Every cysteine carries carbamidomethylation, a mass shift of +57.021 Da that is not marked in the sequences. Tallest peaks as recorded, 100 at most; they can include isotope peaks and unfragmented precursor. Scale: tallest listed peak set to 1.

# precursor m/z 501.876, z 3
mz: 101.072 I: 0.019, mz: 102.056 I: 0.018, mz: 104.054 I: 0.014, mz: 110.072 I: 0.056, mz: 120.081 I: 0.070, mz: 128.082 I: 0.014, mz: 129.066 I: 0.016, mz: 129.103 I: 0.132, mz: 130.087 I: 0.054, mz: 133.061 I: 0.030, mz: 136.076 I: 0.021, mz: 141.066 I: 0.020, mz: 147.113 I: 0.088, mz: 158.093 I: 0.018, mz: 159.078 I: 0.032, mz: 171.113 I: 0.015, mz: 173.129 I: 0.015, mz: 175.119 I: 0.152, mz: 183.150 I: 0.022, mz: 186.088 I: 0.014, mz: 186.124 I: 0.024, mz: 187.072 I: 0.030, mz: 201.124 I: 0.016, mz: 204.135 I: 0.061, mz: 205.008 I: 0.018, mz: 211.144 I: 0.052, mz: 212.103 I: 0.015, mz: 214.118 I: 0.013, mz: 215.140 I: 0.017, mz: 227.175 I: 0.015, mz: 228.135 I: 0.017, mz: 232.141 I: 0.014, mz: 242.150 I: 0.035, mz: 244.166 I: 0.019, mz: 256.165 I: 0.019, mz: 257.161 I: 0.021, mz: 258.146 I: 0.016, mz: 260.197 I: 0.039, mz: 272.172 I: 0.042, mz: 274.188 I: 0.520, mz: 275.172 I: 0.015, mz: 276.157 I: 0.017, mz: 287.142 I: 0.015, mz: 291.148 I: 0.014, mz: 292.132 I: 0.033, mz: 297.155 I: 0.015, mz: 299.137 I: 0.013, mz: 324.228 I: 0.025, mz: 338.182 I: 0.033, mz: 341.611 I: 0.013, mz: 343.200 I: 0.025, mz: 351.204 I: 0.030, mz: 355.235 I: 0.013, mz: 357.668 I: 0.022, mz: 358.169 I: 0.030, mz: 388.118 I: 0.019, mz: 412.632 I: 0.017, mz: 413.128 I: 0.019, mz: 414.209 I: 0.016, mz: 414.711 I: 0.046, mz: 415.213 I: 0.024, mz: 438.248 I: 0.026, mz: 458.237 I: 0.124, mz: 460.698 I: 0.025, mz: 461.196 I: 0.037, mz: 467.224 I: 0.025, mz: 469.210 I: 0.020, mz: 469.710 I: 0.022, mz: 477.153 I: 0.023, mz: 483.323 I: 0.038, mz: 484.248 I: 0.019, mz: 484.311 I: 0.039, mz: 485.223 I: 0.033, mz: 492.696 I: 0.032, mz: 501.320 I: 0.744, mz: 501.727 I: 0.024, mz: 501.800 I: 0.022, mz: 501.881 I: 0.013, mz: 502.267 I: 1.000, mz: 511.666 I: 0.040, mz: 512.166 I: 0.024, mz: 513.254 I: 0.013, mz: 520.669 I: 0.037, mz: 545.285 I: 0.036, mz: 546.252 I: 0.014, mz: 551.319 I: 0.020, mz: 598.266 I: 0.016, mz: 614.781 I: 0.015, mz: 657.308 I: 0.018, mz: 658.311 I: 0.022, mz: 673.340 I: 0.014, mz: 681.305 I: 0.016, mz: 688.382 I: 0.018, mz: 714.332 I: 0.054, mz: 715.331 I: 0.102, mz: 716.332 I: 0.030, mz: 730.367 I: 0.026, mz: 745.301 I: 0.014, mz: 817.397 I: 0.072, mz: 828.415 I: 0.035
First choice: DCHHCNESLFGK
Chance of being right: 99%
PTMs: only the fixed ones
Monoisotopic mass: 1502.6031 Da
Explained intensity: 15%
Cleavages seen: 8 of 11
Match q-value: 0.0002
Source protein: Four and a half LIM domains protein 2 (FHL2, Q14192)
Protein's organism: Homo sapiens
Peptide ends: one end was not made by the enzyme
Residues whose order the peaks leave open: D1-C2, H4-N6
Interpreted peaks: 102.06 is imm. E, 110.07 is imm. H, 120.08 is imm. F, 129.10 is y1-H2O, 130.09 is y1-NH3, 147.11 is y1, 186.12 is y2-H2O, 204.14 is y2, 351.20 is y3, 412.63 is b6++, 413.13 is b3, 469.21 is y8-NH3++, 469.71 is y8-NH3++ M+1, 477.15 is b7++, 511.67 is b8-H2O++, 512.17 is b8-H2O++ M+1, 520.67 is b8++, 546.25 is y9++, 551.32 is y5, 614.78 is y10++

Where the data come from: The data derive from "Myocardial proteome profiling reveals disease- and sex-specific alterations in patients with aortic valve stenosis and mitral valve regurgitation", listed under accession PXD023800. Taxonomy: Homo sapiens. The sample: run type: pooled QC; method: Q Exactive HF-X, label-free data-dependent acquisition, unfractionated. The digesting enzyme was trypsin. The fragments were produced by HCD.